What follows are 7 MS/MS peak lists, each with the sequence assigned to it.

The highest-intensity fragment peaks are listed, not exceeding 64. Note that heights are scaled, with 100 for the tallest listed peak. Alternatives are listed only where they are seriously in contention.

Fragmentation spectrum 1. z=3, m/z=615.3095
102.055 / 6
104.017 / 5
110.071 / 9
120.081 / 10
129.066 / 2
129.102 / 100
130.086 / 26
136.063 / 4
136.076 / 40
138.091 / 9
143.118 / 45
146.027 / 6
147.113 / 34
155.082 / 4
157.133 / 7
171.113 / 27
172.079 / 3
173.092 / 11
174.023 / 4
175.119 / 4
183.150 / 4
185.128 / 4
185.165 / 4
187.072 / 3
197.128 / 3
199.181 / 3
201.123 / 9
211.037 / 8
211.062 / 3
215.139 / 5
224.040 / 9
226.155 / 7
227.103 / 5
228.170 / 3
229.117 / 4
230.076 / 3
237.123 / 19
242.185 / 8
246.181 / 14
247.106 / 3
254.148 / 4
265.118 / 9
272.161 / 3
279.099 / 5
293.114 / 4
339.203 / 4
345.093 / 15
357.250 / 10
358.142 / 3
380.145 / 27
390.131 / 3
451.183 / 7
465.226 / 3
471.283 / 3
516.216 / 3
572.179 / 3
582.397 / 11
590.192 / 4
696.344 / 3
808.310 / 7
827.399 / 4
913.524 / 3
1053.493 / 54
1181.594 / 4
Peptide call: VATYDLKPEMSAYEVK
Probability: 0.99
Neutral mass: 1842.907 Da | Residues the ladder does not order: V1-A2, Y4-L6, P8-E9, M10-E14
Peak assignments:
- y1-18, 129.102
- y9, 1053.493
- a2, 143.118
- immonium Y, 136.076
- y1, 147.113
- int(TYD), 380.145
- b2, 171.113
- y1-17, 130.086
- y2, 246.181
- int(ATYD), 451.183
- immonium E, 102.055
- y10, 1181.594
- y7, 827.399
- b3-18, 254.148
- b3, 272.161
- int(PEM), 358.142
- y2-18, 228.170
- int(PEMSA), 516.216

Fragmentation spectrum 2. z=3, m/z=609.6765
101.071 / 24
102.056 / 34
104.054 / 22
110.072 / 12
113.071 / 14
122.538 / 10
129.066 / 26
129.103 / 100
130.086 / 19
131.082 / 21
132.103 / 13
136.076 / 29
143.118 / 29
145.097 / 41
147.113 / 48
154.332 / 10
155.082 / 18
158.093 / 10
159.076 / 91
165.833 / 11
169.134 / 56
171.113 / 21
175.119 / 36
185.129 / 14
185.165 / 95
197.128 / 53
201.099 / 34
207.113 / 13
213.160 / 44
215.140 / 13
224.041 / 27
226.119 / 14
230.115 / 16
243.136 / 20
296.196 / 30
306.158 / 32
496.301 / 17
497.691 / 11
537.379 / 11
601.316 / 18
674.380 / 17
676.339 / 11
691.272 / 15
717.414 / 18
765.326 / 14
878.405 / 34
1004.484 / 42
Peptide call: KPVVLAVNKLDNTEMR
Probability: 0.90
Neutral mass: 1826.008 Da | Residues the ladder does not order: K1-L5, A6-K9, D11-E14
Peak assignments:
- y1, 175.119
- immonium E, 102.056
- y7, 878.405
- y2, 306.158
- b6-17(2+), 296.196
- immonium M, 104.054
- y6, 765.326
- b5, 537.379
- y1-17, 158.093

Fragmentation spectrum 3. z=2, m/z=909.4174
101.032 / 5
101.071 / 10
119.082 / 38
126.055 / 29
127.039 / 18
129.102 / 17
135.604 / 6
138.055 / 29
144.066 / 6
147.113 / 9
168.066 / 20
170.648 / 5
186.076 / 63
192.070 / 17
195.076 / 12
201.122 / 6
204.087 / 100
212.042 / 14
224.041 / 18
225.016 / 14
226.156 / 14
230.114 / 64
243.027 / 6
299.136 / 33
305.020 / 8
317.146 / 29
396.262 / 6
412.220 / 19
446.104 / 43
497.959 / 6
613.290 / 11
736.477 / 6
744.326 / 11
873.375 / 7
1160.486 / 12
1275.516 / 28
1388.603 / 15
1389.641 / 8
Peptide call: TQSLIDC[+71.0371]IEMTDSYK
Probability: 0.90
Neutral mass: 1816.820 Da
Peak assignments:
- b2, 230.114
- b3-18, 299.136
- b3, 317.146
- y10, 1275.516
- b4-18, 412.220
- y1-18, 129.102
- y11, 1388.603
- y9, 1160.486
- y5, 613.290
- y6, 744.326
- immonium Q, 101.071
- y1, 147.113
- y7, 873.375

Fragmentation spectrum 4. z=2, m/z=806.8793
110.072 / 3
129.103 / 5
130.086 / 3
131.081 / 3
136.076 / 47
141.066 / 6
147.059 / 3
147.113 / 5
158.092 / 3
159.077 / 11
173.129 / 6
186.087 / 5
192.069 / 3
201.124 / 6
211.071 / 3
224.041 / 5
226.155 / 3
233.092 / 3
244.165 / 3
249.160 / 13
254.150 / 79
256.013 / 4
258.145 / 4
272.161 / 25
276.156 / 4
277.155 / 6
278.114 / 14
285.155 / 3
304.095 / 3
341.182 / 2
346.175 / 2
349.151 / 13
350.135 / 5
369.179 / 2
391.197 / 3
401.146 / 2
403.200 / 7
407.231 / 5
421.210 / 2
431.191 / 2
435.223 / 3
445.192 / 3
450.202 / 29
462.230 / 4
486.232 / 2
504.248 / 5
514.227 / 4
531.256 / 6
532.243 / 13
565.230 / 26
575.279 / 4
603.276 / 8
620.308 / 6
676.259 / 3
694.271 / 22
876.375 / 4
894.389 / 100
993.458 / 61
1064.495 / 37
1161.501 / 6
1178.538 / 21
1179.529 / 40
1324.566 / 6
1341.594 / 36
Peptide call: ASIYNAVSLEDC[+71.0371]EK
Probability: 0.90
Neutral mass: 1611.744 Da
Peak assignments:
- y7, 894.389
- b3-18, 254.150
- y8, 993.458
- immonium Y, 136.076
- y9, 1064.495
- y11, 1341.594
- y3, 450.202
- y4, 565.230
- b3, 272.161
- y5, 694.271
- y10, 1178.538
- int(YN), 278.114
- int(IY-28), 249.160
- int(YNA), 349.151
- b5-17, 532.243
- b2, 159.077
- b6-17, 603.276
- b6, 620.308
- int(IY), 277.155
- b5-18, 531.256
- int(SI-28), 173.129
- int(SI), 201.124
- b2-18, 141.066
- y11-17, 1324.566
- y1-18, 129.103
- y1, 147.113
- a4, 407.231
- int(NA), 186.087
- y2, 276.156
- y2-18, 258.145
- y7-18, 876.375
- int(SLED), 445.192
- a2, 131.081
- int(C[+71.0371]E), 304.095
- y1-17, 130.086
- y5-18, 676.259
- int(IYN), 391.197
- b4, 435.223
- int(NAV), 285.155
- int(NA-28), 158.092
- a3, 244.165

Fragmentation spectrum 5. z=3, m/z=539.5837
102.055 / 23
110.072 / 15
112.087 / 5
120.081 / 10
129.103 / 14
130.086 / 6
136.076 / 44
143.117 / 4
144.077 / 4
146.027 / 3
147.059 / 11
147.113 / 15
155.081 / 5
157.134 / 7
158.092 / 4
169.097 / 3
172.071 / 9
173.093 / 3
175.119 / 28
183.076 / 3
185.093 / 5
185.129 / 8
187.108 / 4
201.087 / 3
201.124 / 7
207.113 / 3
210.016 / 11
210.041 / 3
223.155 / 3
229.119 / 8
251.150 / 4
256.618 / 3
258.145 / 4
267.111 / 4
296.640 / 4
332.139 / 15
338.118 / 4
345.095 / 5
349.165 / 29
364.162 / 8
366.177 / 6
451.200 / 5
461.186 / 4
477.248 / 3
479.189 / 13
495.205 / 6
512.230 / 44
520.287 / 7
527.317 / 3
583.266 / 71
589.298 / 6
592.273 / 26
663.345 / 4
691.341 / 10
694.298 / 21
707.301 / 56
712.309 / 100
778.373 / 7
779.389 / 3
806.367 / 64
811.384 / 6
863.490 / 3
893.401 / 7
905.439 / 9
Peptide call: DPEHIDVVEAYC[+71.0371]R
Probability: 0.90
Neutral mass: 1615.729 Da
Peak assignments:
- y5, 712.309
- y4, 583.266
- b7, 806.367
- b6, 707.301
- immonium Y, 136.076
- y3, 512.230
- y2, 349.165
- y1, 175.119
- b5, 592.273
- immonium E, 102.055
- y5-18, 694.298
- immonium H, 110.072
- y2-17, 332.139
- b4, 479.189
- int(PEHIDV), 691.341
- b8, 905.439
- int(ID), 229.119
- int(PEH), 364.162
- a7, 778.373
- int(ID-28), 201.124
- int(HID), 366.177
- y3-17, 495.205
- y6, 811.384
- a2, 185.093
- immonium R-17, 112.087
- y1-17, 158.092
- int(HI), 251.150
- int(YC[+71.0371]), 338.118
- b5(2+), 296.640
- int(EH), 267.111
- int(EA), 201.087
- y3(2+), 256.618
- int(PEHI), 477.248
- int(EA-18), 183.076
- int(EA-28), 173.093
- int(HI-28), 223.155

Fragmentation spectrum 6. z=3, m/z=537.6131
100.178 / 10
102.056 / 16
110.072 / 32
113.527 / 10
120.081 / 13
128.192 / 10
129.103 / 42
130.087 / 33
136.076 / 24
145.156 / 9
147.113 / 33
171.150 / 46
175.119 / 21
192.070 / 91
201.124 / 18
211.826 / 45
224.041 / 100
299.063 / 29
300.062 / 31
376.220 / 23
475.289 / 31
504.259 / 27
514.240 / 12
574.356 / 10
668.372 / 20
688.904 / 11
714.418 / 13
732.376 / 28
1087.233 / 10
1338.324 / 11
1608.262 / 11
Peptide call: RVM[Oxidation]TLDM[Oxidation]GTVVAGTK
Probability: 0.90
Neutral mass: 1609.817 Da | Residues the ladder does not order: R1-T4, L5-D6, M7-T9, A12-T14
Peak assignments:
- y1-18, 129.103
- y1-17, 130.087
- y1, 147.113
- y5, 475.289
- b6, 732.376
- b4, 504.259
- y4, 376.220
- b6-64, 668.372
- y8-18, 714.418
- y6, 574.356

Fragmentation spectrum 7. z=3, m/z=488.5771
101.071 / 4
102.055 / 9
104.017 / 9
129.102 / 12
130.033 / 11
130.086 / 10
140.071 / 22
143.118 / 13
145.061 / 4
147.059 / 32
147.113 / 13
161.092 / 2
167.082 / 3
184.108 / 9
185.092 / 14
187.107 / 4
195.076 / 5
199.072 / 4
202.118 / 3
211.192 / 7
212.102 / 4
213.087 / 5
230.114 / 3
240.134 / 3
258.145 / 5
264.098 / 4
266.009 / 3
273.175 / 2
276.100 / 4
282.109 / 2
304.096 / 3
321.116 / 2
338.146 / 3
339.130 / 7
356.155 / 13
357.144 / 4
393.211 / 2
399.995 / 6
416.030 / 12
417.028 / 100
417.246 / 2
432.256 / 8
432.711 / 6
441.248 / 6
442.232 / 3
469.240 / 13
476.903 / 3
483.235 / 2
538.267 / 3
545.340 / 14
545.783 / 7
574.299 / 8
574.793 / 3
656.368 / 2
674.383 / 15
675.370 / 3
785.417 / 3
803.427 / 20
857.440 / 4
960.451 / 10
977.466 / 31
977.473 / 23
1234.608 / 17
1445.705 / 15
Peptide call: QTSGIC[+71.0371]EELREK
Probability: 0.90
Neutral mass: 1462.709 Da
Peak assignments:
- y7, 977.473
- y6, 803.427
- y10, 1234.608
- y5, 674.383
- y4, 545.340
- b4-18, 356.155
- y1, 147.113
- b5-18, 469.240
- y1-18, 129.102
- y1-17, 130.086
- y7-17, 960.451
- immonium E, 102.055
- y9(2+), 574.299
- y3, 432.256
- y8(2+), 545.783
- b2-17, 213.087
- y2-18, 258.145
- b2-18, 212.102
- a1, 101.071
- b4-17, 357.144
- a2, 202.118
- b2, 230.114
- y6-18, 785.417
- y5-18, 656.368
- y4(2+), 273.175
- y6-18(2+), 393.211

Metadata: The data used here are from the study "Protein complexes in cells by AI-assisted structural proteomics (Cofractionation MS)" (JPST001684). Species sampled: Bacillus subtilis subsp. subtilis str. 168. Digestion protease: trypsin. Mass spectrometer: Q Exactive.